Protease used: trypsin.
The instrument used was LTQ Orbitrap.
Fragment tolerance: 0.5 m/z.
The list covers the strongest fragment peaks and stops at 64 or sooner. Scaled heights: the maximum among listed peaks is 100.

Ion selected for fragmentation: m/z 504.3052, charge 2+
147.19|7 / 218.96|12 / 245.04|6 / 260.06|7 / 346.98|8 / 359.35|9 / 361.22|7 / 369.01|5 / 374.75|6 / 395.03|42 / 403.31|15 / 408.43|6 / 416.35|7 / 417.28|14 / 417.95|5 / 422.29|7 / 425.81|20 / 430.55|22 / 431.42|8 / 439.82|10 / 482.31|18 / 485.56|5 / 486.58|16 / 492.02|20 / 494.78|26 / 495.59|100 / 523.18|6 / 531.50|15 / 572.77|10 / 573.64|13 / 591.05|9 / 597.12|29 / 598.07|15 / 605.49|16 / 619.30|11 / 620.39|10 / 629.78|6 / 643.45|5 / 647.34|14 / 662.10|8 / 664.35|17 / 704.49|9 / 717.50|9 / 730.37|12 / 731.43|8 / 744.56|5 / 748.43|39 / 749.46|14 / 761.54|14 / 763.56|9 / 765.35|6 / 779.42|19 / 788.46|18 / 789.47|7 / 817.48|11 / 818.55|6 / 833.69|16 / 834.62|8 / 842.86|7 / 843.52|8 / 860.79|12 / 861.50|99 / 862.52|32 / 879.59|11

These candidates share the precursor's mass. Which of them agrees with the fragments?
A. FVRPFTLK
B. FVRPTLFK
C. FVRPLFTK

A, peptide FVRPFTLK.

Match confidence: 99%
Annotated peaks: 147.19: y_1 | 361.22: y_3 | 605.49: y_5 | 761.54: y_6 | 403.31: b_3 | 647.34: b_5 | 748.43: b_6 | 374.75: b_6 2+ | 861.50: b_7 | 744.56: y_6-NH3 | 482.31: b_4-H2O | 730.37: b_6-H2O | 495.59: precursor-H2O 2+ | 749.46: b_6 isotope | 862.52: b_7 isotope